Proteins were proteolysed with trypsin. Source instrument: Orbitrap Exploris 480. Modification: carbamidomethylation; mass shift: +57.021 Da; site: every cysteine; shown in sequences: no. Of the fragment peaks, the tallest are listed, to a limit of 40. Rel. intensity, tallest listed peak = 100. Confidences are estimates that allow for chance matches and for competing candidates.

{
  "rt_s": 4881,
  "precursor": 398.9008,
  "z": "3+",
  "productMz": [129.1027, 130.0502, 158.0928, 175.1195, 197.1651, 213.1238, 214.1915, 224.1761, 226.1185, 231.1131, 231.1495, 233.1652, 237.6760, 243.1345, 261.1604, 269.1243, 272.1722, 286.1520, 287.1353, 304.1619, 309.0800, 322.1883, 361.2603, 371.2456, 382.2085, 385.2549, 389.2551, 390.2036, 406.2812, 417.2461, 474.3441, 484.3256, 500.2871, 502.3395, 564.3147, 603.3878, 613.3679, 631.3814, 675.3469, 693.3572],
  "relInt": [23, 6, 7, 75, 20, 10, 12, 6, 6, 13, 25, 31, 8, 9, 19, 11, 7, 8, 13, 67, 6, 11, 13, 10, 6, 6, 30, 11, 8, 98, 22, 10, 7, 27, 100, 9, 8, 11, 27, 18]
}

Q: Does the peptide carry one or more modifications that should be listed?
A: Modifications to report: none.

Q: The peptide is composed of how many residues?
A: It contains 9 residues.

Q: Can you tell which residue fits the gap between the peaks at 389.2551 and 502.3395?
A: The residue matching the gap of 113.0844 is leucine or isoleucine (L/I), residue mass 113.0841.

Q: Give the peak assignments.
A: 175.1195: y1 +R | 304.1619: y2 +E | 417.2461: y3 +L | 564.3147: y4 +F | 693.3572: y5 +E | 389.2551: b3 +KIF | 502.3395: b4 +I | 631.3814: b5 +E | 158.0928: y1-NH3 | 286.1520: y2-H2O | 287.1353: y2-NH3 | 675.3469: y5-H2O | 224.1761: b2-H2O | 371.2456: b3-H2O | 484.3256: b4-H2O | 613.3679: b5-H2O | 214.1915: a2 | 361.2603: a3 | 474.3441: a4 | 603.3878: a5 | 233.1652: internal-IF-CO | 243.1345: internal-IE | 261.1604: internal-IF | 390.2036: internal-FIE

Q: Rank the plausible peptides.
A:
#1 KIFIEFLER 0.99

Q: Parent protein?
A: Magnesium-protoporphyrin IX monomethyl ester [oxidative] cyclase 2, chloroplastic (CTH1, Q9AR22), residues 128 to 136 (other genes whose proteins hold it: 1).